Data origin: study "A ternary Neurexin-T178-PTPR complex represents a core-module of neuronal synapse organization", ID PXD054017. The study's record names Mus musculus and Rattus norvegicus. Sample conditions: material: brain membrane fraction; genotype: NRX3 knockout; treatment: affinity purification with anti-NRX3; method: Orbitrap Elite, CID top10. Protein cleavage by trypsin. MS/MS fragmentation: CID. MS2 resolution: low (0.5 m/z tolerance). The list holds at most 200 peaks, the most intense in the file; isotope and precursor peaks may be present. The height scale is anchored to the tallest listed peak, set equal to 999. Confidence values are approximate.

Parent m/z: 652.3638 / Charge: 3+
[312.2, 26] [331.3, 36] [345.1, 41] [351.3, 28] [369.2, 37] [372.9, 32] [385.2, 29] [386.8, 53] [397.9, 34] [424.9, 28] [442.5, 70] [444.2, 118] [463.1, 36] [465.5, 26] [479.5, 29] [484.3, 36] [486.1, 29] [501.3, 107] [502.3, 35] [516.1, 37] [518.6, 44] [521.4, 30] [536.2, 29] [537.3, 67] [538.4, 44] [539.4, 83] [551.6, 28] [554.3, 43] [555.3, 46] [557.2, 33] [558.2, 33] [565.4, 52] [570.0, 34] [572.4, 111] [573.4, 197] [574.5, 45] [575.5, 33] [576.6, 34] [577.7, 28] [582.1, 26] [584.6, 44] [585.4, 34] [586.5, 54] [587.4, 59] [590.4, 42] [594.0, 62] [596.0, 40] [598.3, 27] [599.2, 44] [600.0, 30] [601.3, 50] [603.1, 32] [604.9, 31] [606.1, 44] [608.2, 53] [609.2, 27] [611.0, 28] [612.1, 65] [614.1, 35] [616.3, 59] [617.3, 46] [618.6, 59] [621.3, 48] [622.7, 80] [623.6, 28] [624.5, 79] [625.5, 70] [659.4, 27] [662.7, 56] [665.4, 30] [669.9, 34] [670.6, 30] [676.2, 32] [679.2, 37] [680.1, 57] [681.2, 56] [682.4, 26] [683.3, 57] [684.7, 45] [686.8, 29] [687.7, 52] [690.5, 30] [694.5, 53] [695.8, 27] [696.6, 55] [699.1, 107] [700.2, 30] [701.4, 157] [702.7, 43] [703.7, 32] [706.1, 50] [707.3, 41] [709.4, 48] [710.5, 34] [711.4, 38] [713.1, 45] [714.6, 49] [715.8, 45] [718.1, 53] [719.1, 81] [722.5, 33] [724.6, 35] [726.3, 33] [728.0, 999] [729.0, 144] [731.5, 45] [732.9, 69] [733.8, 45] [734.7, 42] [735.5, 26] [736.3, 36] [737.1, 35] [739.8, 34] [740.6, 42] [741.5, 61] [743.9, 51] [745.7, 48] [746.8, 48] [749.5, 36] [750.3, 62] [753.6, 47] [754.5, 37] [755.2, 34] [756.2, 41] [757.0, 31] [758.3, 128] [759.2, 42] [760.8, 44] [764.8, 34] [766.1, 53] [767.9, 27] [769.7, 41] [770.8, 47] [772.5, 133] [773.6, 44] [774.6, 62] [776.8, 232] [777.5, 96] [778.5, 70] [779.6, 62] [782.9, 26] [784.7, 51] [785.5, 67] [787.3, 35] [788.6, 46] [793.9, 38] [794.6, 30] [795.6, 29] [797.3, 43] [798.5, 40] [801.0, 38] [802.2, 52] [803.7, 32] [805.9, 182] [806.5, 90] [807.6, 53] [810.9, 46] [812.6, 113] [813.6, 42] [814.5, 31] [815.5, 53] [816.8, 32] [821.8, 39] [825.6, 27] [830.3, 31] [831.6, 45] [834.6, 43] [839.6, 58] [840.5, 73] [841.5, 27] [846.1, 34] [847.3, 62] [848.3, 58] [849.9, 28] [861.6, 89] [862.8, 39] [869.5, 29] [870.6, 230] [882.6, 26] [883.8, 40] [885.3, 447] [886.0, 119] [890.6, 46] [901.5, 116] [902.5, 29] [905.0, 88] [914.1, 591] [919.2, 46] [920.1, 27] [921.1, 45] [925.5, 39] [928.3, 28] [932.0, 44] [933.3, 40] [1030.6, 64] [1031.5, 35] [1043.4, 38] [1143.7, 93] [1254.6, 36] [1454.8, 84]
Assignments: 331.3 y3; 444.2 y4; 573.4 y5; 701.4 y6; 772.5 y7; 901.5 y8; 1030.6 y9; 1143.7 y10; 572.4 y10++; 1454.8 y13; 728.0 y13++; 777.5 y14++; 805.9 y15++; 870.6 y16++; 914.1 y17++; 501.3 b5; 598.3 b6; 812.6 b8; 925.5 b9; 1254.6 b12; 719.1 y13-H2O++; 861.6 y16-H2O++; 905.0 y17-H2O++; 502.3 b5 isotope; 574.5 y5 isotope; 773.6 y7 isotope; 813.6 b8 isotope; 902.5 y8 isotope; 1031.5 y9 isotope
Assignment: KSEGVPTILEEAKELVGR (prob. 0.99)
Mods: none
Theoretical neutral mass: 1954.0735 Da
Intensity explained: 33%
Backbone bonds with an ion: 14 of 17
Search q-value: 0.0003
From protein: Protein diaphanous homolog 1 (Diaph1, O08808)
Residues: 1236-1253
Species: Mus musculus